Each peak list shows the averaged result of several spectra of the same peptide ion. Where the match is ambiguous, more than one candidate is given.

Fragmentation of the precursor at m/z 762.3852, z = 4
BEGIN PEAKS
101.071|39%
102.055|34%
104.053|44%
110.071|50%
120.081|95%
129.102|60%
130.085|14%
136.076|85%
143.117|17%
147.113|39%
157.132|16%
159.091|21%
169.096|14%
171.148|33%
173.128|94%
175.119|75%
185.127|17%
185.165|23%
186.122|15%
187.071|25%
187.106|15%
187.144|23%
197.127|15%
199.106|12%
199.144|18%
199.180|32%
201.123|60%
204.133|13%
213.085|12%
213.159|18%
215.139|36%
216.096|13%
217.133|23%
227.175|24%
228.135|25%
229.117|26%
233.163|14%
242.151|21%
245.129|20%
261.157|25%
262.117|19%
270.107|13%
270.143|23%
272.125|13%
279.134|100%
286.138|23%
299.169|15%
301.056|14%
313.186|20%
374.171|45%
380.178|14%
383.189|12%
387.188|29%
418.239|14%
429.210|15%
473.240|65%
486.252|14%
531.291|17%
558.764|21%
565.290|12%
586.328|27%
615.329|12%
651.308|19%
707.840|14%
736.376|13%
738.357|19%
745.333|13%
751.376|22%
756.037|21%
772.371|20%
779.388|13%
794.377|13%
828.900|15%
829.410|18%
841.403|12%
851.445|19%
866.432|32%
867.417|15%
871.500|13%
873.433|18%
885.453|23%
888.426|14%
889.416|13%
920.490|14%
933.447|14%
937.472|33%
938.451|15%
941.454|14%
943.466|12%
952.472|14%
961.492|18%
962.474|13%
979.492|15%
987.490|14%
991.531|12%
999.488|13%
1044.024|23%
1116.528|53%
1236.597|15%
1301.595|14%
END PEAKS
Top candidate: SIDAVVDVTN[Deamidated]YVLLELGQPMHAFDKDR
Probability: 0.99
Chemical formula: C135H212N34O44S; Theoretical neutral mass: 3045.5117 Da; Bond coverage: 13 of 26; Protein: Phenylalanine--tRNA ligase beta subunit (pheT, P07395); Location: 245-271; Organism: Escherichia coli; Order not fixed by the main ion series: S1-I2, D3-A4, V6-V12, G17-Q18, P19-M20, A22-D24, K25-D26
Interpreted peaks: imm Q 101.071; imm E 102.055; imm M 104.053; imm H 110.071; imm F 120.081; imm Y 136.076; a2 173.128; y1 175.119; b2 201.123; int. DAV 286.138; int. LGQ 299.169; b4 387.188; y3 418.239; b5 486.252; y9++ 558.764; y11++ 651.308; y12++ 707.840; y6 751.376; y13++ 772.371; y14++ 828.900; y14++ isotope 829.410; y15++ 885.453; y7 888.426; y7 isotope 889.416; y9 1116.528; y11 1301.595

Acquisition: The sample was sourced from Escherichia coli. The fragmentation method was HCD.